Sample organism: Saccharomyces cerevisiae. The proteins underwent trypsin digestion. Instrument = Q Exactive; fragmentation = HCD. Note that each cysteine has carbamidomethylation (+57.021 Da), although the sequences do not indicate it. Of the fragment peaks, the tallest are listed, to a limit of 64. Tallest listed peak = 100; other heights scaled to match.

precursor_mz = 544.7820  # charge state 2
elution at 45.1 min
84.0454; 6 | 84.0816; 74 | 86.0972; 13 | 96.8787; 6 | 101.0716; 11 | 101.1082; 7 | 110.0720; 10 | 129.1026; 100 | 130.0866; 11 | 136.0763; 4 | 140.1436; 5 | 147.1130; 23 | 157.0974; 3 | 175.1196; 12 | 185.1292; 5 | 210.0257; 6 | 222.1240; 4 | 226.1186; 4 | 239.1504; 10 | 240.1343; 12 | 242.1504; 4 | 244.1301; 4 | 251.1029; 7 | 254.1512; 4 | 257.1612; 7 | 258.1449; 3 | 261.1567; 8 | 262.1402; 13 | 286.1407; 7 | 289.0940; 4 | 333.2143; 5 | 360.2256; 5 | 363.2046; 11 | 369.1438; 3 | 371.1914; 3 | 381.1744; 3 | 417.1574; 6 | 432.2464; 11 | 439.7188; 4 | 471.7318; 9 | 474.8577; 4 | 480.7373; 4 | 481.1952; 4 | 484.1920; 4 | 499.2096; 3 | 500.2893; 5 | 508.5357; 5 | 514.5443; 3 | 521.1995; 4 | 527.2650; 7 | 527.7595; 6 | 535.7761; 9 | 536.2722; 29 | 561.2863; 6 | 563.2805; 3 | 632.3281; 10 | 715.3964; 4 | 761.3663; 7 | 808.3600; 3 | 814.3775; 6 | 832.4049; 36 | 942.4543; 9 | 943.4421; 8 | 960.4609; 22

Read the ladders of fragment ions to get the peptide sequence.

Precursor at m/z 544.7820 and 2+, hence neutral mass 1087.549 Da.

y series | from C-terminus | start H2O + H+ (19.018):
y1 147.1130: +128.0952 = K
y2 262.1402: +115.0272 = D
y4 432.2464: +170.1062 = a gap, perhaps A + V, or G + L/I
y5 561.2863: +129.0399 = E
y6 632.3281: +71.0418 = A
y7 761.3663: +129.0382 = E
y8 832.4049: +71.0386 = A
y9 960.4609: +128.0560 = Q
From the final y ion to the whole peptide (MH+): 128.10 = K

b ladder (N-terminus first), start = proton (1.007):
b2 257.1612: +256.1539 = a gap, perhaps K + Q
b ion 942.4543: +685.2931 = an unread stretch
Remaining mass between the last b ion and MH+ - H2O: 128.09 = K

Result: KQAEAE<170.1062>DK, incomplete where a mass is shown.

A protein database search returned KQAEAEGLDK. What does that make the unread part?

Gap 170.1062 -> GL (170.106)
Calculated mass 1087.551 Da; observed 1087.549 Da.

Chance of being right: 99%
Fragment annotation:
ion	m/z
E-H2O immonium	84.0454
K-NH3 immonium	84.0816
L/I immonium	86.0972
Q immonium	101.0716
a1	101.1082
y1-H2O	129.1026
y1-NH3	130.0866
y1	147.1130
b2-H2O	239.1504
b2-NH3	240.1343
y2-H2O	244.1301
b2	257.1612
y2	262.1402
int(GLD)	286.1407
int(AEGL)	371.1914
y4	432.2464
b9^2	471.7318
y9^2	480.7373
parent-H2O^2	535.7761
parent-NH3^2	536.2722
y5	561.2863
y6	632.3281
y7	761.3663
y8	832.4049
b9	942.4543
y9-NH3	943.4421
y9	960.4609